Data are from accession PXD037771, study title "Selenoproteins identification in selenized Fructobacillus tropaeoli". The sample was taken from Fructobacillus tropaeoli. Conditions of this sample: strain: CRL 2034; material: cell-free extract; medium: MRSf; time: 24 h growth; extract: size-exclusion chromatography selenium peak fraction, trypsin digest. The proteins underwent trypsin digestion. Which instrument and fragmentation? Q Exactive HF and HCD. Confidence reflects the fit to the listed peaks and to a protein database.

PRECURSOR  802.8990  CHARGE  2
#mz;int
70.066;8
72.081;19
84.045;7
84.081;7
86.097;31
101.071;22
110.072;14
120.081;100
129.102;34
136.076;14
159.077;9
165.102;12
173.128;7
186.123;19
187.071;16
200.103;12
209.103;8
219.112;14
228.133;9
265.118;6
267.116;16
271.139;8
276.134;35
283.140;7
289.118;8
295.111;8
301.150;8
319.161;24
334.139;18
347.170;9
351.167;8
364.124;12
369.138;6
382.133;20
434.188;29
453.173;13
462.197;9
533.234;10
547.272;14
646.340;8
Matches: {"DAFQAAQVQVIDGKD": "99%"}
Mods: none | Error: -0.5 ppm | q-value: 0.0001 | Neutral mass: 1603.783 Da
What each peak is:
* 72.081 = imm. V
* 84.045 = imm. Q-NH3
* 84.081 = imm. K-NH3
* 86.097 = imm. L/I
* 101.071 = imm. Q
* 120.081 = imm. F
* 159.077 = a2
* 186.123 = int GK
* 187.071 = b2
* 200.103 = int QA
* 219.112 = int AF
* 228.133 = int QV
* 271.139 = int QAA
* 276.134 = int FQ
* 301.150 = y3-H2O
* 319.161 = y3
* 334.139 = b3
* 347.170 = int AFQ
* 434.188 = y4
* 462.197 = b4
* 533.234 = b5
* 547.272 = y5
* 646.340 = y6